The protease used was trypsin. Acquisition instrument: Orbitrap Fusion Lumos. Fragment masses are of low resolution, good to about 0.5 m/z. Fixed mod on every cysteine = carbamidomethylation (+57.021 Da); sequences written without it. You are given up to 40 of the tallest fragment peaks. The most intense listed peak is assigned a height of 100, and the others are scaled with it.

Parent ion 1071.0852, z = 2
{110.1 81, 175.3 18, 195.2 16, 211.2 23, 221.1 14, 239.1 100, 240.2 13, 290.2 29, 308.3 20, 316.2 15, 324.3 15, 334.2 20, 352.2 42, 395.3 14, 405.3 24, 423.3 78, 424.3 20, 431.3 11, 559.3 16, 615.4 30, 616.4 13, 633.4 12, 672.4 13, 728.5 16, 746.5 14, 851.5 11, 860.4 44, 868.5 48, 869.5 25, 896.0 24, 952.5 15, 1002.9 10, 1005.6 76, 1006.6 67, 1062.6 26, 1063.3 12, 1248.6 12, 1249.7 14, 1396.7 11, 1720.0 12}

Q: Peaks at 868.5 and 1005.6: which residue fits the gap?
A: Observed 137.1, residue mass 137.1, matched to histidine (H).

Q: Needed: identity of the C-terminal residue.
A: R (arginine).

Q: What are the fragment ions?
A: 175.3 y1, 211.2 a2, 221.1 b2-H2O, 239.1 b2, 324.3 a3, 334.2 b3-H2O, 352.2 b3, 395.3 a4, 405.3 b4-H2O, 423.3 b4, 424.3 b4 iso1, 431.3 y3, 559.3 y4, 615.4 b6-H2O, 616.4 b6-H2O iso1, 633.4 b6, 672.4 y5, 728.5 b7-H2O, 746.5 b7, 851.5 y7-NH3, 860.4 y15++, 868.5 y7, 869.5 y7 iso1, 952.5 y17++, 1002.9 y18++, 1005.6 y8, 1248.6 y11

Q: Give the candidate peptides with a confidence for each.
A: HTIAPLLFGADHPVLQQQR, probability 99%

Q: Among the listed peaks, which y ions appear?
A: y1, y3, y4, y5, y7, y8, y11, y15, y17 and y18.